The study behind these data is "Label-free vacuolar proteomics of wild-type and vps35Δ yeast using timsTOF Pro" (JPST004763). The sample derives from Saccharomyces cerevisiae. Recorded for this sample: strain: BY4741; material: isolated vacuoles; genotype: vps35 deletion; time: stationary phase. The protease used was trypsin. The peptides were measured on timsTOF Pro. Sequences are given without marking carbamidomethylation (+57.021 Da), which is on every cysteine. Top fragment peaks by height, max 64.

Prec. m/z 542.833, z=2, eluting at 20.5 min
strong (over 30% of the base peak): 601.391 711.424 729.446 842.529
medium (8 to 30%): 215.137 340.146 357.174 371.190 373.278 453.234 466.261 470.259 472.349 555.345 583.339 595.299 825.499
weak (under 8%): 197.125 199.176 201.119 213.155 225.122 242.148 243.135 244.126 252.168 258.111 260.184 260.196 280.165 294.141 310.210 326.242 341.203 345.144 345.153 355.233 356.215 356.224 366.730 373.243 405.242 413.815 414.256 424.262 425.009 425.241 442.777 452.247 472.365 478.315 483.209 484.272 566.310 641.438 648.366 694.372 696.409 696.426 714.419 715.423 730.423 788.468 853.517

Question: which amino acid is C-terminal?
Lysine (K)

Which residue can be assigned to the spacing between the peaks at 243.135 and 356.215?
They sit 113.080 apart, and that matches leucine or isoleucine (L/I) (residue mass 113.084).

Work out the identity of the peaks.
260.196 (y2 +LK), 373.278 (y3 +L), 472.349 (y4 +V), 601.391 (y5 +E), 729.446 (y6 +Q), 842.529 (y7 +L), 478.315 (y8^2 +L), 243.135 (b2 +EL), 356.215 (b3 +L), 484.272 (b4 +Q), 711.424 (y6-H2O), 356.224 (y6-H2O^2), 825.499 (y7-NH3), 225.122 (b2-H2O), 466.261 (b4-H2O), 595.299 (b5-H2O), 694.372 (b6-H2O), 215.137 (a2), 242.148 (int(LQ)), 326.242 (int(VLL)), 355.233 (int(LLQ)), 357.174 (int(QEV)), 371.190 (int(LQE)), 470.259 (int(LQEV))

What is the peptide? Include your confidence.
ELLQEVLLK
Match confidence: very high

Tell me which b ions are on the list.
b2, b3 and b4.

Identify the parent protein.
General transcription and DNA repair factor IIH helicase/translocase subunit XPB/SSL2 (SSL2, Q00578), residues 758 to 766.